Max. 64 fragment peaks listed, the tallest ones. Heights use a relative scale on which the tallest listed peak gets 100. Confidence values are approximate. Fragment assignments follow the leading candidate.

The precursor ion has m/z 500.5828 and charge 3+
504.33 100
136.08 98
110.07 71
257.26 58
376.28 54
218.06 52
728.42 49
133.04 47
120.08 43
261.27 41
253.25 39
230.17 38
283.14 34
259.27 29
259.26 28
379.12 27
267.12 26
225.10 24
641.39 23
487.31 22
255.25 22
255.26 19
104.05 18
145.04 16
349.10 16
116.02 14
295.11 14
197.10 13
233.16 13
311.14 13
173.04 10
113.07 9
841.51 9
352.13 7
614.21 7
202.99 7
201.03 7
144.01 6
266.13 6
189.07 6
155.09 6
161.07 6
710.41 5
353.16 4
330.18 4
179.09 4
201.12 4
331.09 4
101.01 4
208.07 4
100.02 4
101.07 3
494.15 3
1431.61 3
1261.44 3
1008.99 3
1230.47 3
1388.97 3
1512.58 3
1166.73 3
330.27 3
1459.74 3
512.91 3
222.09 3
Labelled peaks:
y1 +K(+229.16)	376.28
y2 +Q	504.33
y3 +H	641.39
y4 +S	728.42
y5 +I	841.51
b2 +C(+57.02)G	218.06
b3 +M	349.10
y2-NH3	487.31
y4-H2O	710.41
b3-H2O	331.09
b4-H2O	494.15
a1	133.04
internal GM-CO	161.07
internal GM	189.07
internal SH-CO	197.10
internal IS	201.12
internal SH	225.10
internal HQ	266.13
internal MY-CO	267.12
internal YF-CO	283.14
internal MY	295.11
internal YF	311.14
internal GMY	352.13
internal SHQ	353.16
Q immonium	101.07
M immonium	104.05
H immonium	110.07
F immonium	120.08
Y immonium	136.08
cleaved tag	230.17
Top hit: C(+57.02)GMYFISHQK(+229.16) 99%
PTMs: carbamidomethylation on C1 and a TMT 6/10/11-plex tag on K10
Chemical formula: C64[13C]4H103N16[15N]O17S2
Calculated monoisotopic mass: 1498.7264 Da
Mass error: +0.1 ppm
Share of listed intensity explained: 66%
Protein: Transglutaminase-like domain-containing protein (MGAL_10B086807, A0A8B6H439)
Location: 246-255
Protein's organism: Mytilus galloprovincialis
Observed mass: 1498.727 Da

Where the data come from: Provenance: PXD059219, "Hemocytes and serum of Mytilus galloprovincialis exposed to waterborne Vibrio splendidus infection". The biological source of the sample is Mytilus galloprovincialis. Digestion protease: trypsin. Spectra from LTQ Orbitrap Elite.